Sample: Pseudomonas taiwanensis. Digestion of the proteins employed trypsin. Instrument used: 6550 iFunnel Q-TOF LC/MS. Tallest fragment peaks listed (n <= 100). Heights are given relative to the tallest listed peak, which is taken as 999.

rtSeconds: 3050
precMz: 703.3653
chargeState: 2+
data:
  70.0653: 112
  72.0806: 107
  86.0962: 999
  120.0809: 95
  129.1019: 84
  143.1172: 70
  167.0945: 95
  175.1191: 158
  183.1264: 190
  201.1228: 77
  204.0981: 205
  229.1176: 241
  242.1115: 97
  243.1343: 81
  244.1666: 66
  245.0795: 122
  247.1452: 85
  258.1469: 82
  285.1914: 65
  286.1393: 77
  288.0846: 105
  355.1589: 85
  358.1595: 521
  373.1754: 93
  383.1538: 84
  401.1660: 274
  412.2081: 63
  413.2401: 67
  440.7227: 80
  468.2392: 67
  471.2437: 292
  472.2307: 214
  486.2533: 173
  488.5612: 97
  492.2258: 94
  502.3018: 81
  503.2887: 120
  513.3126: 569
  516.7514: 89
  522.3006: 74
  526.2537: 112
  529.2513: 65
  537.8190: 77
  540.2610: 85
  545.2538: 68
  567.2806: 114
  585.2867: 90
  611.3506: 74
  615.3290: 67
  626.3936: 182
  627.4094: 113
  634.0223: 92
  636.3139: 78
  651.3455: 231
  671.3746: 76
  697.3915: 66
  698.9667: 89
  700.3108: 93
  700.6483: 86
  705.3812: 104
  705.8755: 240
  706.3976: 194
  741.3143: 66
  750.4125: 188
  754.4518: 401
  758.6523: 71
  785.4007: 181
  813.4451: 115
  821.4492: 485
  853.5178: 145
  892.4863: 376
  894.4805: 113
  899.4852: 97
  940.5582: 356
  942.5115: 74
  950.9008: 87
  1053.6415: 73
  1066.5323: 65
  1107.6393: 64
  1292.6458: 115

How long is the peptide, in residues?
The peptide is 13 residues long.

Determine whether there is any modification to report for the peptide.
The answer is yes: deamidation on N2.

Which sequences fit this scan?
LN(deam)GDLAAVEALYR (secure)

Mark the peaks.
86.0962: Imm-L/I, 821.4492: y7, 892.4863: y8, 401.1660: b4, 229.1176: b2, 651.3455: y5, 750.4125: y6, 175.1191: y1, 503.2887: y9²⁺, 1292.6458: y12, 567.2806: b6-H2O, 72.0806: Imm-V, 288.0846: internal N(deam)GD, 585.2867: b6, 383.1538: b4-H2O, 258.1469: a3, 286.1393: b3, 201.1228: a2, 522.3006: y4, 413.2401: internal VEAL